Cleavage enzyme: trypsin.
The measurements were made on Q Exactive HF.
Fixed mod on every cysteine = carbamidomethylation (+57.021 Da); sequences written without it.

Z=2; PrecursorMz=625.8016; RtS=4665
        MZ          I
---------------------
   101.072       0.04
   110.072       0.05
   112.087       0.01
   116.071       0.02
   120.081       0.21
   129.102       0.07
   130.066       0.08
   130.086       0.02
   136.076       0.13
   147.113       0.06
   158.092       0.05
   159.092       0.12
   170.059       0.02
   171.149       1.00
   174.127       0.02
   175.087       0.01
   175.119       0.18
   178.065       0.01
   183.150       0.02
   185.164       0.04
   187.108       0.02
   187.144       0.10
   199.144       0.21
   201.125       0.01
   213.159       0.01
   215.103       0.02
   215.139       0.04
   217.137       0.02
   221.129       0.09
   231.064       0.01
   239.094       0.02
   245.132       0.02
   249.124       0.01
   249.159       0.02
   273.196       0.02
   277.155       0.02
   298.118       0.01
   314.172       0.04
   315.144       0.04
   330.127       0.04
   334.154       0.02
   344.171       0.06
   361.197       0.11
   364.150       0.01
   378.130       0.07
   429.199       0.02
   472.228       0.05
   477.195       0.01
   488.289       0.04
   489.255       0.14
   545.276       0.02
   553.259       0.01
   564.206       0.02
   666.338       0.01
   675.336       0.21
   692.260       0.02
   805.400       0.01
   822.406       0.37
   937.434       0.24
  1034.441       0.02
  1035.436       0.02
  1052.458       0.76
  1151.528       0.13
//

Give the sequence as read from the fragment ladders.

Neutral mass 1249.589 Da (precursor m/z 625.8016, 2+).

y ions read from the C-terminal end; the starting point is water plus a proton (19.018):
y1 175.119: +156.101 = R
y2 361.197: +186.078 = W
y3 489.255: +128.058 = Q
y4 675.336: +186.081 = W
y5 822.406: +147.070 = F
y6 937.434: +115.028 = D
y7 1052.458: +115.024 = D
y8 1151.528: +99.070 = V
Difference between MH+ and the last y ion: 99.07 = V

The b-ion series, read from the N-terminus, with a start of 1.007 (one proton):
b2 199.144: +198.137 = a mass that would fit V + V
b3 314.172: +115.028 = D
b4 429.199: +115.027 = D

Record: peptide VVDDFWQWR, matched; mass 1249.588 Da, calculated.

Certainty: 0.99
Peak annotations: 171.15 (a(2)); 1052.46 (y(7)); 822.41 (y(5)); 937.43 (y(6)); 199.14 (b(2)); 675.34 (y(4)); 120.08 (immonium F); 175.12 (y(1)); 489.26 (y(3)); 1151.53 (y(8)); 159.09 (immonium W); 361.20 (y(2)); 378.13 (DDF internal); 344.17 (y(2)-NH3); 158.09 (y(1)-NH3); 472.23 (y(3)-NH3); 330.13 (VDD internal); 315.14 (WQ internal); 101.07 (immonium Q); 314.17 (b(3)); 564.21 (DDFW internal); 1035.44 (y(7)-NH3); 187.11 (VD-CO internal); 215.10 (VD internal); 429.20 (b(4)); 334.15 (FW internal); 1034.44 (y(7)-H2O); 477.20 (VDDF internal); 112.09 (immonium R-NH3)